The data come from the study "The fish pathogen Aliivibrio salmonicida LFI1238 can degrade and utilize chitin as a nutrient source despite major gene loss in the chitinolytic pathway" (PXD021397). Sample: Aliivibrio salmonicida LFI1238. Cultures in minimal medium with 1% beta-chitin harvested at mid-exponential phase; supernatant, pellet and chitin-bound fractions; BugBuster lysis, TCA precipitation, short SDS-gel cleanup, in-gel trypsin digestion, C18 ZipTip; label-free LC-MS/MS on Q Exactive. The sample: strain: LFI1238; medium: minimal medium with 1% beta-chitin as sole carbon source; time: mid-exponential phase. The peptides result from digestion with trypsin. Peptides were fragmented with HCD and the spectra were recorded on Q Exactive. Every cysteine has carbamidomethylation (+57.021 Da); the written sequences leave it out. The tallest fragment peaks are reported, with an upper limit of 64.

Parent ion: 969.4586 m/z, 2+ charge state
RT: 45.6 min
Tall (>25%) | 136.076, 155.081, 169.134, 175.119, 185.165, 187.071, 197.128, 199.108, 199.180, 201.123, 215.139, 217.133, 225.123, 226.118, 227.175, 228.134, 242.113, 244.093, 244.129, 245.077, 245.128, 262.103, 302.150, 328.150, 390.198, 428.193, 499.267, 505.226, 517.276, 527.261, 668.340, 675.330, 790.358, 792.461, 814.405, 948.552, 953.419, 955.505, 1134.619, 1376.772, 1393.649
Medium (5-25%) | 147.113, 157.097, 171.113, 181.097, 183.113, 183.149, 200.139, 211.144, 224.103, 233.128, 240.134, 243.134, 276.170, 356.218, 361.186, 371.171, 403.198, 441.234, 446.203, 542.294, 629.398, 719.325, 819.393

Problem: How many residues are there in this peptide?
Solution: Number of residues: 18.

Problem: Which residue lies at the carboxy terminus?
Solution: D, aspartate.

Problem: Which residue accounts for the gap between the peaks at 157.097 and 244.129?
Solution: That is a gap of 87.032, so it matches serine (S) (residue mass 87.032).

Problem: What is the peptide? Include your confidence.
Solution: VGSGPFPTELYDGLDKQD (confidence 0.99)

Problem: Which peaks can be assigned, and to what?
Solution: {"y2": 262.103, "y3": 390.198, "y4": 505.226, "y6": 675.330, "y7": 790.358, "y8": 953.419, "y12": 1393.649, "y14 2+": 819.393, "b2": 157.097, "b3": 244.129, "y2-H2O": 244.093, "y2-NH3": 245.077, "b3-H2O": 226.118, "b6-H2O": 527.261, "int(SGP-H2O)": 224.103, "int(SGP)": 242.113, "int(GPF)": 302.150, "int(PTE)": 328.150, "int(PTEL)": 441.234, "int(PTELYD)": 719.325, "imm. Y": 136.076}

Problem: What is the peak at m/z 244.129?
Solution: m/z 244.129 represents b3, namely the first 3 residues (VGS), charge 1+.

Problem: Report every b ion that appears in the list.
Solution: b2 and b3.

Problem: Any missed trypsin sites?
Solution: Yes: after K16 (1 in all).